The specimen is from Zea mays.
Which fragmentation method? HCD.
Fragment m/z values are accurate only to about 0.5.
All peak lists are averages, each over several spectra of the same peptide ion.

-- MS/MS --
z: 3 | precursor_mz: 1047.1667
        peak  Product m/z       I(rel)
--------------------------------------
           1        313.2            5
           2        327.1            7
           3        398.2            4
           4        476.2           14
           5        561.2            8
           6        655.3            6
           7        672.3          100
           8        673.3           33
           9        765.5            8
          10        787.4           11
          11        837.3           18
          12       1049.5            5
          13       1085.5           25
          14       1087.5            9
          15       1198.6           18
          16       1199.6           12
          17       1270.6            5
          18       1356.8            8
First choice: SGWTEFEPQTAETTFASAIQIGDPVSVDR
How sure: high
Next best: none found
PTMs: none | Calculated monoisotopic mass: 3138.4782 Da | Residues the ladder does not order: S1-E5, F6-E7, P8-A16, S17-A18, Q20-G22, P24-V25, S26-R29
Ion assignments:
y6+	672.3
y6+ M+1	673.3
y10+	1085.5
b7+	837.3
y11+	1198.6
y4+	476.2
y11+ M+1	1199.6
y7+	787.4
b5+	561.2
y13+	1356.8
y6-NH3+	655.3
b3-H2O+	313.2